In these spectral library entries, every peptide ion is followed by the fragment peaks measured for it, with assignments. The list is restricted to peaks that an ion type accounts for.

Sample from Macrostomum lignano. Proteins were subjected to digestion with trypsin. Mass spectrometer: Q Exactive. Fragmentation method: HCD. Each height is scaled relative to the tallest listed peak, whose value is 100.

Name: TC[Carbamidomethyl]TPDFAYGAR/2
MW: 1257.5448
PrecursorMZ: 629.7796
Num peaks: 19
120.081 10 imm. F
136.076 15 imm. Y
175.119 29 y1
185.092 11 internal PD-CO
213.087 20 internal PD
234.091 26 a2
262.086 65 b2
303.177 15 y3
363.133 10 b3
431.192 8 internal PDFA
448.715 12 y8 2+
449.216 12 y4-NH3
466.241 18 y4
490.236 13 y9-H2O 2+
537.279 20 y5
684.347 76 y6
799.375 21 y7
896.426 100 y8
997.474 30 y9
Match probability: 99%

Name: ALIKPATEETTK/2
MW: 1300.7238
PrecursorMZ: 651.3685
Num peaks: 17
129.102 100 y1-H2O
130.086 5 y1-NH3
147.113 8 y1
157.134 32 a2
185.129 27 b2
248.161 7 y2
298.213 5 b3
399.185 4 internal PATE
438.719 8 y8 2+
460.240 4 y4-H2O
478.249 7 y4
502.764 6 y9 2+
607.294 5 y5
858.423 5 y8-H2O
876.434 43 y8
986.505 4 y9-H2O
1004.524 8 y9
Match probability: 99%

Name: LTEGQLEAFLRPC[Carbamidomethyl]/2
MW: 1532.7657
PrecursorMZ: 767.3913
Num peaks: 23
101.072 36 imm. Q
102.056 22 imm. E
120.081 63 imm. F
133.043 31 imm. C(cam)
179.049 25 y1
186.087 50 internal GQ
187.144 58 a2
197.129 97 b2-H2O
201.087 19 internal EA
203.103 25 internal TE-CO
215.139 46 b2
231.098 30 internal TE
276.102 100 y2
297.119 45 internal EGQ-H2O
315.130 30 internal EGQ
326.171 38 b3-H2O
432.202 36 y3
545.286 28 y4
692.355 49 y5
763.393 88 y6
892.434 80 y7
1005.520 60 y8
1190.603 35 y10
Match probability: 99%

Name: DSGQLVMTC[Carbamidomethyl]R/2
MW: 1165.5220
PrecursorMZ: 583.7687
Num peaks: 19
101.072 20 imm. Q
175.072 50 a2
175.119 47 y1
185.056 26 b2-H2O
186.088 48 internal GQ
203.067 54 b2
242.077 38 b3-H2O
273.119 17 internal SGQ
299.171 13 internal GQL
318.123 17 y2-NH3
335.148 14 y2
370.136 17 b4-H2O
388.147 30 b4
419.170 12 y3-NH3
436.197 29 y3
501.229 11 b5
567.238 99 y4
666.307 100 y5
779.391 69 y6
Match probability: 99%

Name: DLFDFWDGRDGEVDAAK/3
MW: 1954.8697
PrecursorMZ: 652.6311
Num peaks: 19
120.081 100 imm. F
129.103 27 y1-H2O
130.087 16 y1-NH3
147.113 18 y1
159.092 23 imm. W
200.140 8 y2-H2O
201.124 96 a2
218.150 12 y2
229.119 13 b2
235.108 13 internal FD-CO
263.103 9 internal FD
289.187 12 y3
404.214 4 y4
509.252 6 y10 2+
566.764 3 y11 2+
659.804 5 y12 2+
733.340 7 y13 2+
790.853 7 y14 2+
864.388 6 y15 2+
Match probability: 99%